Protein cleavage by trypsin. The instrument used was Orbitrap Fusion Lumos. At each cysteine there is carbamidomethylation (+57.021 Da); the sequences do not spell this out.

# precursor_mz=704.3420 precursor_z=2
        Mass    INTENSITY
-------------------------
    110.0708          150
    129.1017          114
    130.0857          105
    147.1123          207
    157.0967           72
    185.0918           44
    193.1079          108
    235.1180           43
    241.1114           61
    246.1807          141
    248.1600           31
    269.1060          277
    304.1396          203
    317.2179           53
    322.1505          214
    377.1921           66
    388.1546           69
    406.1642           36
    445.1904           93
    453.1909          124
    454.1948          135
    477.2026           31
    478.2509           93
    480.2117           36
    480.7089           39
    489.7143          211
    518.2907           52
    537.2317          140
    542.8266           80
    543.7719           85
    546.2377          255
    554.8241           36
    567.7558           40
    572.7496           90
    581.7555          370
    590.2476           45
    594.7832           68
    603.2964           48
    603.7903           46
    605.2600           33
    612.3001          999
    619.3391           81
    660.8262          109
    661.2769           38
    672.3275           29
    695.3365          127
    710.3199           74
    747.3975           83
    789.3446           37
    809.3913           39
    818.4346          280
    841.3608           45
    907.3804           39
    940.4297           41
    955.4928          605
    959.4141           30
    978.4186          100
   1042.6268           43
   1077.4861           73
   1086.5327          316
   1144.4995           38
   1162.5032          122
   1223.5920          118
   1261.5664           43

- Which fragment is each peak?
  147.1123 is y1, 246.1807 is y2, 317.2179 is y3, 518.2907 is y5, 619.3391 is y6, 747.3975 is y7, 818.4346 is y8, 955.4928 is y9, 478.2509 is y9^2+, 1086.5327 is y10, 543.7719 is y10^2+, 1223.5920 is y11, 612.3001 is y11^2+, 660.8262 is y12^2+, 185.0918 is b2, 322.1505 is b3, 453.1909 is b4, 590.2476 is b5, 789.3446 is b7, 546.2377 is b10^2+, 1162.5032 is b11, 581.7555 is b11^2+, 1261.5664 is b12, 129.1017 is y1-18, 130.0857 is y1-17, 603.2964 is y11-18^2+, 603.7903 is y11-17^2+, 304.1396 is b3-18, 959.4141 is b9-18, 480.2117 is b9-18^2+, 537.2317 is b10-18^2+, 1144.4995 is b11-18, 572.7496 is b11-18^2+, 157.0967 is a2, 695.3365 is prec-18^2+, 235.1180 is int PH, 241.1114 is int HM-28, 269.1060 is int HM, 406.1642 is int HMH, 477.2026 is int HMHA, 110.0708 is immonium H, 480.7089 is b9-18^2+ 13C

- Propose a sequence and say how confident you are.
  SPHMHAQTSNAVK 0.99

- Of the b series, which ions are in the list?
  b2, b3, b4, b5, b7, b10, b11 and b12.

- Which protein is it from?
  Peptidase (CTM50_07805, A0A246EVP6), residues 42 to 54 (other genes whose proteins hold it: 4).